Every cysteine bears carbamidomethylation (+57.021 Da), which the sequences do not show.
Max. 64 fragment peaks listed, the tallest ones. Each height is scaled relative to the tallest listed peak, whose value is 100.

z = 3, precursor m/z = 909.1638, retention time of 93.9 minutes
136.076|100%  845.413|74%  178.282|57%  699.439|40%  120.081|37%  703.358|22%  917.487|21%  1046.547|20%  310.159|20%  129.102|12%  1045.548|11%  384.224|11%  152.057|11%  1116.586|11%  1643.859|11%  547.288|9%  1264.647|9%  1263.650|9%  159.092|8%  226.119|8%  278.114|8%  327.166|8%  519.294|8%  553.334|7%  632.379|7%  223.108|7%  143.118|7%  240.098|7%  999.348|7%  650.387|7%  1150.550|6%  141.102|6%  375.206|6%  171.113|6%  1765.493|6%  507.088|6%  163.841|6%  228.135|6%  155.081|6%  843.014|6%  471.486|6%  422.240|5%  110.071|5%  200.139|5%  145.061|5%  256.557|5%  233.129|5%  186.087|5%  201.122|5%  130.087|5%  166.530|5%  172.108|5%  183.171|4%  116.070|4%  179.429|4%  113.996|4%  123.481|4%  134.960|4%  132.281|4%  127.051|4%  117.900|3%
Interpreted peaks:
* 703.358 = y4+
* 917.487 = y6+ +TL
* 1045.548 = y7+ +Q
* 1116.586 = y8+ +A
* 1263.650 = y9+ +F
* 1643.859 = y13+
* 171.113 = b2+ +GI
* 143.118 = a2+
* 120.081 = F immonium
* 1264.647 = y9+ isotope
Best hit: GISNLELNKLPSPVFAQTLK(bio)SSR
Chance of being right: 35%
Next best: none close

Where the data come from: The sample under study is from Mus musculus. Enzyme used for proteolysis: trypsin. Instrument = LTQ Orbitrap; fragmentation = HCD.